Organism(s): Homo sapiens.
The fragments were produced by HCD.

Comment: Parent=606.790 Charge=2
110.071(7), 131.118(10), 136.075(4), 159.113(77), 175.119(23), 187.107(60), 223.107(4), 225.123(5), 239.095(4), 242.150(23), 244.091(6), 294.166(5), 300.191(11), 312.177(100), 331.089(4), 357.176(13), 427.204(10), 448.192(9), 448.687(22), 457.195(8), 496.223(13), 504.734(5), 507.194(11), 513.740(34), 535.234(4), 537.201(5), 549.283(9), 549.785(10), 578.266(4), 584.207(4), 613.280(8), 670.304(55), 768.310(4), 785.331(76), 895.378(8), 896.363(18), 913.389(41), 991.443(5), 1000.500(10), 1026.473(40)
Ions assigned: 110.071 = imm. H | 159.113 = a2 | 175.119 = y1 | 187.107 = b2 | 242.150 = int(LQ) | 244.091 = int(QD) | 294.166 = y2-H2O | 300.191 = b3 | 312.177 = y2 | 357.176 = int(LQD) | 427.204 = y3 | 448.192 = y7-H2O²⁺ | 448.687 = y7-NH3²⁺ | 457.195 = y7²⁺ | 504.734 = y8-H2O²⁺ | 513.740 = y8²⁺ | 613.280 = y4 | 670.304 = y5 | 768.310 = y6-NH3 | 785.331 = y6 | 895.378 = y7-H2O | 896.363 = y7-NH3 | 913.389 = y7 | 1026.473 = y8
What it could be: {"SVLQDGWDHR": "99%"}
Theoretical neutral mass: 1211.5683 Da
Bond coverage: 8 of 9
Taxon: Homo sapiens
Measured neutral mass: 1211.565 Da